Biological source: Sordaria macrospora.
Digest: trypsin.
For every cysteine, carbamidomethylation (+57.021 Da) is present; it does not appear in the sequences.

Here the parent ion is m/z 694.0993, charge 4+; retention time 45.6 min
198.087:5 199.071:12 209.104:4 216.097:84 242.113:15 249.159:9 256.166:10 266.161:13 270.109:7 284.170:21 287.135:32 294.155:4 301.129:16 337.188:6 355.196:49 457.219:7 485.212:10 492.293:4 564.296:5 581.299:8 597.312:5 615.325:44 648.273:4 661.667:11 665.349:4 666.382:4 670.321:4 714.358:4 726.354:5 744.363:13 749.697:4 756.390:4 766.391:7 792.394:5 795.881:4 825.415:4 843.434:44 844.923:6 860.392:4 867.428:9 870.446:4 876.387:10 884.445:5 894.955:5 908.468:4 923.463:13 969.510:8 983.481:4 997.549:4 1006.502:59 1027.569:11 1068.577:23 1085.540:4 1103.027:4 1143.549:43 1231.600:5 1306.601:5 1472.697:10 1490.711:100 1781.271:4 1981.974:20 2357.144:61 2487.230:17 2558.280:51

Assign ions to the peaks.
284.170: y2 | 615.325: y5 | 744.363: y6 | 843.434: y7 | 1006.502: y8 | 1143.549: y9 | 1306.601: y10 | 1490.711: y12 | 844.923: y14++ | 1981.974: y17 | 2487.230: y21 | 2558.280: y22 | 216.097: b2 | 287.135: b3 | 792.394: b7 | 1085.540: b10 | 884.445: b16++ | 266.161: y2-H2O | 726.354: y6-H2O | 825.415: y7-H2O | 1472.697: y12-H2O | 2357.144: y20-NH3 | 198.087: b2-H2O | 199.071: b2-NH3 | 270.109: b3-NH3 | 209.104: AH internal | 256.166: GVV internal | 294.155: HGV internal | 301.129: YH internal | 457.219: YHGV internal | 485.212: PSYH internal | 648.273: PSYHY internal

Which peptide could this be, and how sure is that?
TNALQTYHGVVVPSYHYVEPYAHK
Certainty: 0.99
Other candidates: none close